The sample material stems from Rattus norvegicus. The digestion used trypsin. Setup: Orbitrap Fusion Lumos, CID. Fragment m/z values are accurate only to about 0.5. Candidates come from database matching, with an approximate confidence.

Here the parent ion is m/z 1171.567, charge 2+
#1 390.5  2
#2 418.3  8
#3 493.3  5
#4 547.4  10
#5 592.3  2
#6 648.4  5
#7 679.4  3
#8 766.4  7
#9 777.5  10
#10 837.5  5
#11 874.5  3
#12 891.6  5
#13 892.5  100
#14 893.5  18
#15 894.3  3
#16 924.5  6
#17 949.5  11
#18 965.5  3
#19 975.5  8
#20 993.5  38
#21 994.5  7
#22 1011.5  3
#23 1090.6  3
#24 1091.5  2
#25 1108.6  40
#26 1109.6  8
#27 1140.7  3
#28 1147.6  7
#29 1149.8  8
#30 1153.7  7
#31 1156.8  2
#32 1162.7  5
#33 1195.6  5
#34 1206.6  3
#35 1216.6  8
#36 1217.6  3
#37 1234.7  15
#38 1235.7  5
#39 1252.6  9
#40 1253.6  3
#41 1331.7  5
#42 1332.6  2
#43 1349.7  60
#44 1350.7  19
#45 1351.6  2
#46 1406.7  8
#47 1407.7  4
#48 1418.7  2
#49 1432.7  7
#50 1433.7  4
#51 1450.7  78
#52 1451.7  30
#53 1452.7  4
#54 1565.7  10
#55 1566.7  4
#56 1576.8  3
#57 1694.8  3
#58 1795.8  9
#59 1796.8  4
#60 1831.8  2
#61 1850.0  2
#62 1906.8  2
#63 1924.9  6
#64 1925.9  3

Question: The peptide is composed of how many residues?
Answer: Residue count: 21.

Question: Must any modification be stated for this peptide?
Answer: Yes - a TMTpro tag on the N-terminus.

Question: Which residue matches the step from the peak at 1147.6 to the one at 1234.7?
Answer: Spacing 87.1 -> serine (S), residue mass 87.0.

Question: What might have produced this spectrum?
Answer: [TMTpro]-LETEDTPGSPSSASSVSSGSR
Match probability: 0.99
Other candidates: -

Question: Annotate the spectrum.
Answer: y5 at 493.3; y6 at 592.3; y7 at 679.4; y8 at 766.4; y9 at 837.5; y10 at 924.5; y11 at 1011.5; y12 at 1108.6; y13 at 1195.6; y14 at 1252.6; y15 at 1349.7; y16 at 1450.7; y17 at 1565.7; y18 at 1694.8; y19 at 1795.8; y20 at 1924.9; b1 at 418.3; b2 at 547.4; b3 at 648.4; b4 at 777.5; b5 at 892.5; b6 at 993.5; b8 at 1147.6; b9 at 1234.7; b11 at 1418.7; b13 at 1576.8; b16 at 1850.0; y16-H2O at 1432.7; y20-H2O at 1906.8; b5-H2O at 874.5; b6-H2O at 975.5; b9-H2O at 1216.6; b16-H2O at 1831.8; a1 at 390.5; a6 at 965.5; a9 at 1206.6; precursor-H2O^2 at 1162.7; b5 iso1 at 893.5; y12 iso1 at 1109.6; y14 iso1 at 1253.6; y15 iso1 at 1350.7; y16 iso1 at 1451.7; y17 iso1 at 1566.7; y19 iso1 at 1796.8; y20 iso1 at 1925.9